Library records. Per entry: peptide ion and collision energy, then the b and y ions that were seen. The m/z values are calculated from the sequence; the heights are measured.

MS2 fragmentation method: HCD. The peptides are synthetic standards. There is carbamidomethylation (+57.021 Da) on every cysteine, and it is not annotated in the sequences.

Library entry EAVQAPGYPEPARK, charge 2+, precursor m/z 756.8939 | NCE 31
```text
147.113:1 y1
201.087:17 b2
300.155:7 b3
303.214:1 y2
428.214:8 b4
430.735:1 y7 2+
471.304:9 y4
499.251:12 b5
507.772:12 y9 2+
543.291:5 y10 2+
596.304:1 b6
600.346:1 y5
607.320:3 y11 2+
653.325:1 b7
656.854:4 y12 2+
692.373:2 y13 2+
697.399:29 y6
816.389:2 b8
860.462:3 y7
917.484:6 y8
1014.537:100 y9
1085.574:27 y10
1213.632:10 y11
1312.701:1 y12
```

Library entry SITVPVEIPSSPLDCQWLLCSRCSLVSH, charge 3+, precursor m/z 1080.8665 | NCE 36
```text
156.077:56 y1
201.123:100 b2
243.109:55 y2
302.171:80 b3
455.261:3 y4
542.293:3 y5
702.324:3 y6
858.425:5 y7
945.457:13 y8
960.929:4 y15 2+
1017.471:4 y16 2+
1065.998:4 y17 2+
1105.488:25 y9
1201.556:8 y20 2+
1218.572:21 y10
1331.656:14 y11
1517.735:9 y12
1645.794:3 y13
1805.824:7 y14
```

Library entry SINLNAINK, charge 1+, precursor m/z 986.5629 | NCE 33
```text
201.123:34 b2
261.156:59 y2
315.166:99 b3
374.240:31 y3
428.250:33 b4
445.277:43 y4
542.293:36 b5
559.320:37 y5
613.330:100 b6
672.404:18 y6
786.447:17 y7
```

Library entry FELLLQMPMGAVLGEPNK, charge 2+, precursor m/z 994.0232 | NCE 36
```text
147.113:5 y1
261.156:10 y2
277.118:100 b2
358.208:41 y3
390.202:53 b3
503.286:15 b4
544.273:21 y5
657.357:20 y6
756.425:8 y7
884.484:5 y9
1112.577:25 y11
1243.617:11 y12
```

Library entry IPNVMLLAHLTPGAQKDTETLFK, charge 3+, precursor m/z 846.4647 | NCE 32
```text
147.113:24 y1
211.144:21 b2
294.181:32 y2
325.187:21 b3
407.265:9 y3
424.255:23 b4
495.284:44 b9 2+
508.313:11 y4
551.826:11 b10 2+
555.295:23 y9 2+
555.296:23 b5
590.814:7 y10 2+
602.350:20 b11 2+
619.325:5 y11 2+
667.851:100 y12 2+
679.387:12 b13 2+
718.375:36 y13 2+
738.403:27 y6
774.917:6 y14 2+
781.464:13 b7
843.446:36 y15 2+
852.501:11 b8
853.430:18 y7
878.965:30 y16 2+
935.507:25 y17 2+
981.525:17 y8
989.560:19 b9
992.049:35 y18 2+
1057.569:60 y19 2+
1066.064:7 b20 2+
1102.644:8 b10
1107.104:24 y20 2+
1109.584:10 y9
1164.125:44 y21 2+
1203.692:16 b11
1212.651:22 y22 2+
1237.642:16 y11
1334.695:97 y12
1435.743:27 y13
1548.827:12 y14
```

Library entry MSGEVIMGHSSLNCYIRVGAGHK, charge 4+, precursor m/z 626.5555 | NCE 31
```text
147.113:18 y1
219.080:18 b2
242.145:5 y7 3+
405.144:5 b4
629.642:14 y17 3+
667.337:27 y18 3+
694.367:11 y12 2+
700.359:24 y19 3+
737.883:12 y13 2+
762.381:53 y21 3+
781.399:14 y14 2+
791.391:100 y22 3+
849.928:10 y15 2+
878.439:24 y16 2+
943.959:26 y17 2+
1000.501:11 y18 2+
```

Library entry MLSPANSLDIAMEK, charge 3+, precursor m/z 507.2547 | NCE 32
```text
147.113:39 y1
245.132:5 b2
276.155:16 y2
296.162:5 y5 2+
407.196:20 y3
478.233:56 y4
500.254:8 b5
591.317:30 y5
614.297:5 b6
638.316:40 y12 2+
701.329:11 b7
706.344:100 y6
819.428:8 y7
906.460:4 y8
929.440:3 b9
```

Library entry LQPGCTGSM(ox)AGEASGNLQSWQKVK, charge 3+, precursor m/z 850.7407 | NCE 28
```text
147.113:4 y1
242.150:43 b2
246.181:2 y2
374.276:3 y3
452.256:1 y7 2+
502.335:3 y4
508.798:1 y8 2+
565.819:1 y9 2+
637.846:2 y11 2+
673.365:3 y12 2+
688.414:2 y5
737.886:1 y13 2+
766.397:2 y14 2+
775.446:6 y6
801.915:3 y15 2+
875.433:2 y16 2+
903.505:6 y7
918.949:3 y17 2+
947.460:10 y18 2+
997.984:9 y19 2+
1016.589:1 y8
1077.999:4 y20 2+
1106.510:6 y21 2+
1130.632:1 y9
1155.036:100 y22 2+
1187.653:3 y10
1274.685:3 y11
1345.722:3 y12
1531.786:2 y14
```

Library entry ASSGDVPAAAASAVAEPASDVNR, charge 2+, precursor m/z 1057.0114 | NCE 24
```text
175.119:2 y1
289.162:2 y2
388.230:3 y3
418.157:8 b5
503.257:2 y4
517.225:36 b6
590.289:4 y5
614.278:2 b7
685.315:6 b8
756.352:13 b9
758.379:76 y7
798.902:61 y17 2+
827.389:14 b10
848.437:7 y18 2+
887.422:27 y8
898.427:13 b11
934.461:2 y20 2+
958.459:44 y9
977.977:3 y21 2+
985.458:5 b12
1057.527:100 y10
1128.564:15 y11
1155.564:16 b14
1215.596:28 y12
1226.601:9 b15
1286.634:25 y13
1355.644:22 b16
1357.671:23 y14
1428.708:12 y15
1499.745:5 y16
1523.734:1 b18
1596.798:77 y17
1610.766:1 b19
1824.861:1 b21
```

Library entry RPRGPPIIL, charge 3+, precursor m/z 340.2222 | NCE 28
```text
132.102:42 y1
234.146:8 b4 2+
245.186:6 y2
282.672:25 b5 2+
331.198:44 b6 2+
387.740:100 b7 2+
410.262:1 b3
444.282:18 b8 2+
467.284:1 b4
661.389:3 b6
774.473:12 b7
```

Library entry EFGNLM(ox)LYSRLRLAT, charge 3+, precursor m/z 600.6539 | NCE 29
```text
120.066:4 y1
191.103:1 y2
277.118:5 b2
365.240:2 y6 2+
408.756:11 y7 2+
460.288:1 y4
490.288:30 y8 2+
546.830:58 y9 2+
620.348:78 y10 2+
676.890:64 y11 2+
733.911:17 y12 2+
762.422:100 y13 2+
835.956:6 y14 2+
```